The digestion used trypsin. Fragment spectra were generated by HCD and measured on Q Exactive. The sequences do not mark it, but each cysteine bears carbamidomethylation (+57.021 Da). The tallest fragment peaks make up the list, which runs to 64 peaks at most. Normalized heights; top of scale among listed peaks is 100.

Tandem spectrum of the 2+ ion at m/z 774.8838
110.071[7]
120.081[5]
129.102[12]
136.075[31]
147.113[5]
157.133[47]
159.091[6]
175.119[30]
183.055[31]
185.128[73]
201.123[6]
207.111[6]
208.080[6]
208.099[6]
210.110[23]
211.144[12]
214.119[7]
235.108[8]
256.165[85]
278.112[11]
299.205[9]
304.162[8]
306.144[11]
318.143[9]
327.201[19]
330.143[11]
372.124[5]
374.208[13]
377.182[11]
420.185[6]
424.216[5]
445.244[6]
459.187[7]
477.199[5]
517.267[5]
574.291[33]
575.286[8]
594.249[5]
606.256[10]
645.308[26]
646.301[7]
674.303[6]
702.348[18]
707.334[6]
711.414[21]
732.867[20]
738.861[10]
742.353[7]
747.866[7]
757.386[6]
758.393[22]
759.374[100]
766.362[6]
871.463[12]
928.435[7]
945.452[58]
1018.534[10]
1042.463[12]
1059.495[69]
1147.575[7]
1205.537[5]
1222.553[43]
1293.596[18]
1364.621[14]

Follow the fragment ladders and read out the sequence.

The precursor ion (m/z 774.8838, charge 2+) has a neutral mass of 1547.753 Da.

y ions read from the C-terminal end; the starting point is water plus a proton (19.018):
y1 175.119: +156.101 = R
y2 304.162: +129.043 = E
y4 517.267: +213.105 = a mass that would fit G + R, or N + V
y5 574.291: +57.024 = G
y6 702.348: +128.057 = Q
y7 759.374: +57.026 = G
y8 945.452: +186.078 = W
y9 1059.495: +114.043 = N
y10 1222.553: +163.058 = Y
y11 1293.596: +71.043 = A
y12 1364.621: +71.025 = A
Interval from the last y ion to the full peptide (MH+): 184.14 = a mass that would fit A + L/I

b ladder from the N-terminus, baseline proton = 1.007:
b2 185.128: +184.121 = a mass that would fit A + L/I
b3 256.165: +71.037 = A
b4 327.201: +71.036 = A

Reading, N- to C-terminus: <184.121>AAYNWGQG<213.105>ER (unresolved stretches are given as masses).

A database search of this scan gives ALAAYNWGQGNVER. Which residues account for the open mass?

184.121 Da is AL, whose residues add up to 184.121.
213.105 Da is NV, whose residues add up to 213.111.
The peptide's calculated mass is 1547.748 Da.

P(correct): 0.99
Annotation: Imm-Y 136.075 | a2 157.133 | Imm-W 159.091 | y1 175.119 | b2 185.128 | int(AY-CO) 207.111 | int(NV) 214.119 | int(AY) 235.108 | b3 256.165 | int(YN) 278.112 | a4 299.205 | y2 304.162 | int(AAY) 306.144 | b4 327.201 | int(AAYN) 420.185 | y4 517.267 | y5 574.291 | y12-NH3²⁺ 674.303 | y6 702.348 | y7-NH3 742.353 | y7 759.374 | prec-NH3²⁺ 766.362 | y8-NH3 928.435 | y8 945.452 | y9-NH3 1042.463 | y9 1059.495 | y10-NH3 1205.537 | y10 1222.553 | y11 1293.596 | y12 1364.621